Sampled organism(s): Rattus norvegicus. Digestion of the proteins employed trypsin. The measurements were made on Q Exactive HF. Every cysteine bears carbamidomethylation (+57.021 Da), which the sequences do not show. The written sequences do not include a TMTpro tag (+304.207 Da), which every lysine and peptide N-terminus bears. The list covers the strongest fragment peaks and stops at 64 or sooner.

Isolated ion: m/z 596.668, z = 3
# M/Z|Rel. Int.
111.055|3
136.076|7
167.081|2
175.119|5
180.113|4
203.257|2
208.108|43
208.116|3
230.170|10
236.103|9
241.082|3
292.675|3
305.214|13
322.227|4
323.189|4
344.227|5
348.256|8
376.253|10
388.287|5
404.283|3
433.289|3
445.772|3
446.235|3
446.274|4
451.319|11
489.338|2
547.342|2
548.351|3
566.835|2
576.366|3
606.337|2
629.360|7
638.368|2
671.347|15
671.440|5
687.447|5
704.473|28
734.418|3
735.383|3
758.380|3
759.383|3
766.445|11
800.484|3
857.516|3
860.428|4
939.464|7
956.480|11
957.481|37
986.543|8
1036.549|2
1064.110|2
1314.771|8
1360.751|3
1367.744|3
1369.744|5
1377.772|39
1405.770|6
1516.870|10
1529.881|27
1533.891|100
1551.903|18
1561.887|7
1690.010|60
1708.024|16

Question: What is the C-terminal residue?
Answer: It is lysine (K).

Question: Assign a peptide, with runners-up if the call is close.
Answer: AIS[Phospho]LEGEPRK (very strong, 99%)

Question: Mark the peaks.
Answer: 305.214: tag ion, 344.227: y3-NH3 2+, 348.256: a1, 376.253: b1, 445.772: y5 2+, 451.319: y1, 489.338: b2, 566.835: y7 2+, 671.440: b4-H3PO4, 687.447: y3-NH3, 704.473: y3, 800.484: b5-H3PO4, 986.543: b7-H3PO4, 1314.771: y9-H3PO4

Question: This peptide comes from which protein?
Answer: Disks large homolog 2 (Dlg2, Q63622), residues 412 to 421.

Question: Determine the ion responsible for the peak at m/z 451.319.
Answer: m/z 451.319 is due to y1, that is, the last residue (K), charge 1+.

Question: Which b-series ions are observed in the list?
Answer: b1 and b2.

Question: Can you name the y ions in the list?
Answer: y1, y3, y5 and y7.